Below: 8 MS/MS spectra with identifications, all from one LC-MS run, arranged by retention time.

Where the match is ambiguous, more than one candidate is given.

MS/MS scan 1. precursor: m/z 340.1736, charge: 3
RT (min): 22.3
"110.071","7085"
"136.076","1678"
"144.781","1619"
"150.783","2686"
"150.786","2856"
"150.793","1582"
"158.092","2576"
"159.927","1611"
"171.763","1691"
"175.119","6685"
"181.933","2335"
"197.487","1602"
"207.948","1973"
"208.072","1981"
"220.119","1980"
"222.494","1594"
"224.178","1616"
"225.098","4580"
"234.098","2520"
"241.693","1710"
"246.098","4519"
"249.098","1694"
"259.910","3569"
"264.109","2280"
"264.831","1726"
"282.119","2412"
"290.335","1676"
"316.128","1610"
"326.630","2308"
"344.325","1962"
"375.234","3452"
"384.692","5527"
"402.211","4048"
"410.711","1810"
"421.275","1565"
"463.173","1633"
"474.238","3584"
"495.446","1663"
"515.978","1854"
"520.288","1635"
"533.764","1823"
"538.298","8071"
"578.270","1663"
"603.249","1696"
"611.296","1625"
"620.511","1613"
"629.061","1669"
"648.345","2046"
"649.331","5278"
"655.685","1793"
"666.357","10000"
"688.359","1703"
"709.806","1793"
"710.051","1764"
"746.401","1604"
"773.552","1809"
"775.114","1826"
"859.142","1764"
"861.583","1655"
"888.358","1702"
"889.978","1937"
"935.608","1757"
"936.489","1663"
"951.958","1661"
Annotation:
ion	m/z
y1	175.12
y3	375.23
y4	538.30
y5	666.36
y6++	402.21
y8++	474.24
y1-NH3	158.09
y4-H2O	520.29
y5-H2O	648.35
y5-NH3	649.33
int GSH-H2O	264.11
int GSH	282.12
imm H	110.07
imm Y	136.08
Best match: AGSHQYSIR
Match probability: 99%
PTMs: none
Calculated mass: 1017.4992 Da
Backbone bonds with an ion: 6 of 8
Observed mass: 1017.499 Da

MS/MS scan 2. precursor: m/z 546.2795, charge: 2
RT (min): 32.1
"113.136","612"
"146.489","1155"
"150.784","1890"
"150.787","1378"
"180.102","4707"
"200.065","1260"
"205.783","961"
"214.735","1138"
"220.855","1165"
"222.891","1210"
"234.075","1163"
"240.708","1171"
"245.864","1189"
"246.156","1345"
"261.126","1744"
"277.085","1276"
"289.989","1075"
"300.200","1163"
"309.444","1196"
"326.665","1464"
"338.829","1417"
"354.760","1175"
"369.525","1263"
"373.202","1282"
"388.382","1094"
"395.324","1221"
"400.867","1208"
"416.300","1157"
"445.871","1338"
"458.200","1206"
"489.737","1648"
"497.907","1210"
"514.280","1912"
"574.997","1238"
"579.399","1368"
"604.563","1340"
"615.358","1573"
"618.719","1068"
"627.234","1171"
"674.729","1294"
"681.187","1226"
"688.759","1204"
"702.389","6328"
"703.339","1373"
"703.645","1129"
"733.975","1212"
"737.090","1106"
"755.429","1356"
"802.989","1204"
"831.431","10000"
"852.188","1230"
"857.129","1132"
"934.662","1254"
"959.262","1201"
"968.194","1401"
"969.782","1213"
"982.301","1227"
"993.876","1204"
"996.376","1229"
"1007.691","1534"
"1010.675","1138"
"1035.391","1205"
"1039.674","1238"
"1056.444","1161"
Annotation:
ion	m/z
y2	246.16
y6	615.36
y7	702.39
y8	831.43
y9++	489.74
b2	261.13
parent-CH4SO++	514.28
Best match: LM(+15.99)ESGQALAR
Match probability: 99%
PTMs: oxidation on M2
Calculated mass: 1090.5441 Da
Backbone bonds with an ion: 5 of 9
Observed mass: 1090.544 Da

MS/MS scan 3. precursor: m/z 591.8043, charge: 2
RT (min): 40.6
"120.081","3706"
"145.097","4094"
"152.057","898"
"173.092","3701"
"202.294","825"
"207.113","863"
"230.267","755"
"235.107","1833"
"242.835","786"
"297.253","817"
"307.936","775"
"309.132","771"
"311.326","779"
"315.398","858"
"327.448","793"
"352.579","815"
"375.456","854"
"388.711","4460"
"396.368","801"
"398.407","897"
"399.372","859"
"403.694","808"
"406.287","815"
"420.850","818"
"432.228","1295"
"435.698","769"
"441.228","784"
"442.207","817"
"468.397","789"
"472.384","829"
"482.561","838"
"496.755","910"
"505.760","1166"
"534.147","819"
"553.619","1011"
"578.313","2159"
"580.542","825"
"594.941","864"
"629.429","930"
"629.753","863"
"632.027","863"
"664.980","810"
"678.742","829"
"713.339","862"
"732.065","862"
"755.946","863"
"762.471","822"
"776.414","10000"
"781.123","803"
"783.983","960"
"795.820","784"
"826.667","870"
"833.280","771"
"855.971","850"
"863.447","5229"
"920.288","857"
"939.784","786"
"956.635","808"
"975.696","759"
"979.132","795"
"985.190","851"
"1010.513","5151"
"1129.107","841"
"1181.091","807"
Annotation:
ion	m/z
y6	578.31
y8	776.41
y8++	388.71
y9	863.45
y9++	432.23
y10	1010.51
y10++	505.76
b2	173.09
y10-H2O++	496.76
a2	145.10
int FS-CO	207.11
int FS	235.11
imm F	120.08
Best match: TAFSPTTATTGK
Match probability: 90%
PTMs: none
Calculated mass: 1181.5928 Da
Backbone bonds with an ion: 4 of 11
Observed mass: 1181.594 Da

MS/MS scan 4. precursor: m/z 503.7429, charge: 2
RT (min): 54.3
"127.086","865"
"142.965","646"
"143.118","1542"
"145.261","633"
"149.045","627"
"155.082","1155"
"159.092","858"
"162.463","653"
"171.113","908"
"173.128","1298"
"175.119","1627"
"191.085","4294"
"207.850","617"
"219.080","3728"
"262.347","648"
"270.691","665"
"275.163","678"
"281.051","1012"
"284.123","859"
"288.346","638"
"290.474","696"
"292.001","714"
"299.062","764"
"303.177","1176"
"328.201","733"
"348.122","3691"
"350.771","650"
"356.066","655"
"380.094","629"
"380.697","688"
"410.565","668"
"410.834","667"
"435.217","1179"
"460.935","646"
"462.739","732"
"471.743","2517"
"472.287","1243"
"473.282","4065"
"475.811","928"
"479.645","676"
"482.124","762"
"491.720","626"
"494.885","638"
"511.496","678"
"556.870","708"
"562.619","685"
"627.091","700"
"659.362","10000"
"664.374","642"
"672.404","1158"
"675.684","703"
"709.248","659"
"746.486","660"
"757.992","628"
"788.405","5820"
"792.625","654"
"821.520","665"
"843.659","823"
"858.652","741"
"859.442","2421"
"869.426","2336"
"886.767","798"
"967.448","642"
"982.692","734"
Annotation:
ion	m/z
y1	175.12
y2	303.18
y4	473.28
y5	659.36
y6	788.41
y7	859.44
b2	219.08
b3	348.12
b2-CH4SO	155.08
b3-CH4SO	284.12
a2	191.09
parent-CH4SO++	471.74
int GL-CO	143.12
int GL	171.11
imm W	159.09
Best match: M(+15.99)AEWGLQR
Match probability: 99%
PTMs: oxidation on M1
Calculated mass: 1005.4702 Da
Backbone bonds with an ion: 6 of 7
Observed mass: 1005.471 Da

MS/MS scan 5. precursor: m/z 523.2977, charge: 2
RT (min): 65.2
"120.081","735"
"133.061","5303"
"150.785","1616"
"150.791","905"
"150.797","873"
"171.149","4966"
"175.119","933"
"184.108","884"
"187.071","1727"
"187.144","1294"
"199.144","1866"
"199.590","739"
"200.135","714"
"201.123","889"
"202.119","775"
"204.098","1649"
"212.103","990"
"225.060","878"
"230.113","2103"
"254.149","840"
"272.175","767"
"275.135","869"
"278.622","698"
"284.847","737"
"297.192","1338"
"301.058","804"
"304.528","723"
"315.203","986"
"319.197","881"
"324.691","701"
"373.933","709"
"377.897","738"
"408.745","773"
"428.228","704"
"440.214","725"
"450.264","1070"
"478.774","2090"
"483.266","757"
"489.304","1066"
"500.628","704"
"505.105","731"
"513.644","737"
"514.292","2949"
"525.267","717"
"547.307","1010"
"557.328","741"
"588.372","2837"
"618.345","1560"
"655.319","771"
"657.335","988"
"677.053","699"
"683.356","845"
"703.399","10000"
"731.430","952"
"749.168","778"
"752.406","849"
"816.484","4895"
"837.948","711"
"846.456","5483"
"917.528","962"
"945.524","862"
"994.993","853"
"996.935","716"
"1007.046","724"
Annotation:
ion	m/z
y5	489.30
y6	588.37
y7	703.40
y8	816.48
y8++	408.75
y9	917.53
b3	230.11
y9-H2O++	450.26
y10-H2O++	478.77
b3-H2O	212.10
b5-H2O	440.21
a3	202.12
parent-H2O++	514.29
Best match: AGTLDVTAGLK
Match probability: 99%
PTMs: none
Calculated mass: 1044.5815 Da
Backbone bonds with an ion: 5 of 10
Observed mass: 1044.581 Da

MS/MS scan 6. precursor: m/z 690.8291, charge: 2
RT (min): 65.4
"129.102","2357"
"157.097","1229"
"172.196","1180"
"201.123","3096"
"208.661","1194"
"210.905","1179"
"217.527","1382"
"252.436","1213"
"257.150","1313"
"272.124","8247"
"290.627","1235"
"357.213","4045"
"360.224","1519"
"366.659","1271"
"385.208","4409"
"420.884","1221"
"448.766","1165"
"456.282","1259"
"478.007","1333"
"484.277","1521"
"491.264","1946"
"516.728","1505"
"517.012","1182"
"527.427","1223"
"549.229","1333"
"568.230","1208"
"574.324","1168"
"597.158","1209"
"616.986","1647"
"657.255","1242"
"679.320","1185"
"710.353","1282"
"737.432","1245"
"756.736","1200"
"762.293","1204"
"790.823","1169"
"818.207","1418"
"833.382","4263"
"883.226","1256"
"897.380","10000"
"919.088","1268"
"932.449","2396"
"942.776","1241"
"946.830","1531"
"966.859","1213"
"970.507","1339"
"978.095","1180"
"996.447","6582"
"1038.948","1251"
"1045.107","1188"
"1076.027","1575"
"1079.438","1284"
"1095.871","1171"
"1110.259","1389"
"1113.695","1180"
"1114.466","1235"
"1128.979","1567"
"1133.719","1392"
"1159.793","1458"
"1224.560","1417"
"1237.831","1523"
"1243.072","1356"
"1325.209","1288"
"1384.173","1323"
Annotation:
ion	m/z
y4	360.22
y5	491.26
y9	897.38
y10	996.45
y12	1224.56
b2	157.10
b3	272.12
b4	385.21
b5	484.28
y9-CH4SO	833.38
y10-CH4SO	932.45
a2	129.10
a4	357.21
a5	456.28
Best match: GVDIVGM(+15.99)SDMGGVK
Match probability: 90%
PTMs: oxidation on M7
Calculated mass: 1379.6425 Da
Backbone bonds with an ion: 6 of 13
Observed mass: 1379.644 Da

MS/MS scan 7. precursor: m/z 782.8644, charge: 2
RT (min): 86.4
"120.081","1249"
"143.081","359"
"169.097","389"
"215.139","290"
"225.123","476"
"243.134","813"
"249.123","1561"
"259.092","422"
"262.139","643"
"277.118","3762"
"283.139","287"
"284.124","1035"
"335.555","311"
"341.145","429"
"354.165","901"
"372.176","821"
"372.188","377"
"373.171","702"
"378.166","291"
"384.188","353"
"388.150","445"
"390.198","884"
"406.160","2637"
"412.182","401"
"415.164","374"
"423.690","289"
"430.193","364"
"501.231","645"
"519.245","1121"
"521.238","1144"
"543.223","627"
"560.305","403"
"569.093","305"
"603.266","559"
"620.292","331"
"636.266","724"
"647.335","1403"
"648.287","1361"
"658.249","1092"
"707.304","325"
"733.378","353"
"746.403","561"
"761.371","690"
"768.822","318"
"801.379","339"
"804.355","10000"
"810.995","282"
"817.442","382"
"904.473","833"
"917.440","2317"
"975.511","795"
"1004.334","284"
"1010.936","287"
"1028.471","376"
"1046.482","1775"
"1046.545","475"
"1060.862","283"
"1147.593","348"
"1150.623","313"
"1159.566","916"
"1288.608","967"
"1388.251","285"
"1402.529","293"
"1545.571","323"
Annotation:
ion	m/z
y2	262.14
y3	390.20
y4	521.24
y5	636.27
y6	707.30
y7	804.36
y8	917.44
y9	1046.48
y10	1159.57
y11	1288.61
b2	277.12
b3	406.16
b4	519.25
b5	648.29
b6	761.37
y3-H2O	372.19
y3-NH3	373.17
y9-H2O	1028.47
b3-H2O	388.15
b4-H2O	501.23
a2	249.12
a3	378.17
a5	620.29
a6	733.38
int PA	169.10
int EL-CO	215.14
int EL-H2O	225.12
int EL	243.13
int EE	259.09
int PAD	284.12
int EEL-H2O	354.17
int EEL	372.18
int PADM	415.16
int PADMQ	543.22
int PADMQD	658.25
imm F	120.08
Best match: FEELEIPADMQDK
Match probability: 99%
PTMs: none
Calculated mass: 1563.7127 Da
Backbone bonds with an ion: 10 of 12
Observed mass: 1563.714 Da
Further peaks fit a co-eluting peptide: AAESAAASAAQAQATAASAVSAVQDK, 3+, precursor 782.73. Ions: b2 143.08, b5 430.19, y5 560.31, y6 647.34, y7 746.40, y8 817.44, y9 904.47, y10 975.51, y11 1046.55, y12 1147.59

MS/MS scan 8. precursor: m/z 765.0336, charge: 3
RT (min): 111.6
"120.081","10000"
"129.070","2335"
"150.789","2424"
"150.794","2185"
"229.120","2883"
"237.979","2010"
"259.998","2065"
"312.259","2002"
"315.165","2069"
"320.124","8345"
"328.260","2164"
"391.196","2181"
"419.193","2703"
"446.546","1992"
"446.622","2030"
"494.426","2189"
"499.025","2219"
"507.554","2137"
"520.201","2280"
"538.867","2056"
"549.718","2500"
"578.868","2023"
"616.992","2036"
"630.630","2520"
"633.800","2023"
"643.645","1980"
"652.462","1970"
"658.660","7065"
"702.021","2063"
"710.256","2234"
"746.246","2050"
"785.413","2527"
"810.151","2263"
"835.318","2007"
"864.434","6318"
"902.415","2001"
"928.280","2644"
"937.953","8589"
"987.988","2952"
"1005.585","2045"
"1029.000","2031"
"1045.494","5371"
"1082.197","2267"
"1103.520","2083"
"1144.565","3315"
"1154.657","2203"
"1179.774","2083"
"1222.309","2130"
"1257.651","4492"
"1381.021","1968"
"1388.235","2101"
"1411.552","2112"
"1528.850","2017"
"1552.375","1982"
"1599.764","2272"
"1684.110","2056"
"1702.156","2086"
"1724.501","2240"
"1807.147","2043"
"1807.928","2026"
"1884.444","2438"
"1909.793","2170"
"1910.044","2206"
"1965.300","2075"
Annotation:
ion	m/z
y7	785.41
y9	1045.49
y10	1144.57
y11	1257.65
y17++	864.43
y18++	937.95
y19+++	658.66
b3	320.12
b4	419.19
a4	391.20
imm F	120.08
Best match: DGFVM(+15.99)GEGAGVLVMESLEHATK
Match probability: 90%
PTMs: oxidation on M5
Calculated mass: 2292.0766 Da
Backbone bonds with an ion: 7 of 21
Observed mass: 2292.079 Da

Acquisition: Species: Chlamydomonas reinhardtii. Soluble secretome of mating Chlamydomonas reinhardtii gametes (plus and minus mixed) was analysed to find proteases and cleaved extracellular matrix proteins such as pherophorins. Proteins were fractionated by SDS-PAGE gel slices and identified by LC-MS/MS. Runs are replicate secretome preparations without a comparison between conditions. Conditions of this sample: material: soluble secretome of mating gametes; extract: SDS-PAGE gel slice, tryptic digest. Proteins were digested with trypsin. Instrument used: Orbitrap Fusion.